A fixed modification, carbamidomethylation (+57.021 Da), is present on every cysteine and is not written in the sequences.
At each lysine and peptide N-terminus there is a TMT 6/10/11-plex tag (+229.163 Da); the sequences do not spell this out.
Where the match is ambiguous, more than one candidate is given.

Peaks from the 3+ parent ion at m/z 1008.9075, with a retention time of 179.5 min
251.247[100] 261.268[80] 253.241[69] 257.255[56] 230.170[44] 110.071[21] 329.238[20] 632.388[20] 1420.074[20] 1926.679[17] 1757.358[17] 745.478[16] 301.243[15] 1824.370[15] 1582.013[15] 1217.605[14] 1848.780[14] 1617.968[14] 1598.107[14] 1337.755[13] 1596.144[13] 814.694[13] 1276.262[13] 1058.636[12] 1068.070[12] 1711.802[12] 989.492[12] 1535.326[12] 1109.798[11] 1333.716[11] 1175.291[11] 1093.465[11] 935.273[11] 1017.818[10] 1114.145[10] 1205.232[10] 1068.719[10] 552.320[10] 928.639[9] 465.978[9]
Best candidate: VTSDEVELDKLSTYQILANAK - 0.90
Calculated monoisotopic mass: 3023.6999 Da
Error: +0.2 ppm
Intensity explained: 19%
Protein match: MICOS complex subunit MIC60 (MGAL_10B032260, A0A8B6F587)
Neutral mass: 3023.701 Da
Annotation:
251.247[100] [unassigned] 261.268[80] [unassigned] 253.241[69] [unassigned] 257.255[56] [unassigned] 230.170[44] [cleaved tag] 110.071[21] [unassigned] 329.238[20] [b1] 632.388[20] [y4] 1420.074[20] [unassigned] 1926.679[17] [unassigned] 1757.358[17] [unassigned] 745.478[16] [y5] 301.243[15] [a1] 1824.370[15] [unassigned] 1582.013[15] [unassigned] 1217.605[14] [b9] 1848.780[14] [unassigned] 1617.968[14] [unassigned] 1598.107[14] [unassigned] 1337.755[13] [y10] 1596.144[13] [unassigned] 814.694[13] [unassigned] 1276.262[13] [unassigned] 1058.636[12] [unassigned] 1068.070[12] [unassigned] 1711.802[12] [unassigned] 989.492[12] [b7] 1535.326[12] [unassigned] 1109.798[11] [unassigned] 1333.716[11] [unassigned] 1175.291[11] [unassigned] 1093.465[11] [unassigned] 935.273[11] [unassigned] 1017.818[10] [unassigned] 1114.145[10] [unassigned] 1205.232[10] [unassigned] 1068.719[10] [unassigned] 552.320[10] [unassigned] 928.639[9] [unassigned] 465.978[9] [unassigned]

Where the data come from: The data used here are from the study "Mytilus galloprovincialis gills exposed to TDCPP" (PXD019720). Taxonomy: Mytilus galloprovincialis. The sample: run type: fraction series; material: gills; mixed conditions: control, solvent control (acetone) and TDCPP 10 µg/L at 7 and 28 days; extract: high pH reversed-phase peptide fraction; fraction: fraction 5. The sample was digested using trypsin. Acquired on LTQ Orbitrap Elite.